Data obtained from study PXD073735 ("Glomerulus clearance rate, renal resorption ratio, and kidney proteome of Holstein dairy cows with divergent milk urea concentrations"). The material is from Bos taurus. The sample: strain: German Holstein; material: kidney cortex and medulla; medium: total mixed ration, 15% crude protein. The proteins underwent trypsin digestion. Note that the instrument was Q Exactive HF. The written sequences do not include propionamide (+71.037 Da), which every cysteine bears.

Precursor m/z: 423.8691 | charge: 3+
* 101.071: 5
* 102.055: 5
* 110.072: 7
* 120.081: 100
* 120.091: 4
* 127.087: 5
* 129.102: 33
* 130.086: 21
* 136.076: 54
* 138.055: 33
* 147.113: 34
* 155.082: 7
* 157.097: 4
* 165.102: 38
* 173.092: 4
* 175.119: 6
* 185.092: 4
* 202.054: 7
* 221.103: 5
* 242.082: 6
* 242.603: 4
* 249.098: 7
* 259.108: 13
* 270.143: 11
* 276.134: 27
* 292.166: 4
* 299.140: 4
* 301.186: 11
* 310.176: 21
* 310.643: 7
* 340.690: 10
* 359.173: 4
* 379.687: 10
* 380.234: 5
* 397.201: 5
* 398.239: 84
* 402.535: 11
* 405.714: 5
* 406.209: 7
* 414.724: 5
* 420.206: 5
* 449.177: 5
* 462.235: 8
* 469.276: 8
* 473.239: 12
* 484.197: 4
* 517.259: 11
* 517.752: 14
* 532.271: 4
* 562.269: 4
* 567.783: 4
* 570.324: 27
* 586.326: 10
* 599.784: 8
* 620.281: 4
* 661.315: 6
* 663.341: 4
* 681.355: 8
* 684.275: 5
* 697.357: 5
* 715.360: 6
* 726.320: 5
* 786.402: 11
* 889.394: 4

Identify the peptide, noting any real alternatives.
1. AM[+15.9949]QHAEIYYK [confident]

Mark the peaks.
y1 +K 147.113; y2 +Y 310.176; y3 +Y 473.239; y4 +I 586.326; y5 +E 715.360; y6 +A 786.402; y7++ +H 462.235; y9++ +M[+15.9949]Q 599.784; b4 484.197; b4++ 242.603; b6 +AE 684.275; y1-H2O 129.102; y1-NH3 130.086; y2-H2O 292.166; y5-H2O 697.357; y8-H2O++ 517.259; y8-NH3++ 517.752; y9-CH4SO++ 567.783; b2-CH4SO 155.082; b6-CH4SO 620.281; parent-CH4SO+++ 402.535; Q immonium 101.071; E immonium 102.055; H immonium 110.072; Y immonium 136.076
Looks chimeric with: FQTAPPGK (2+, m/z 423.23): b2 276.134; y3 301.186; y4 398.239; y5 469.276; y6 570.324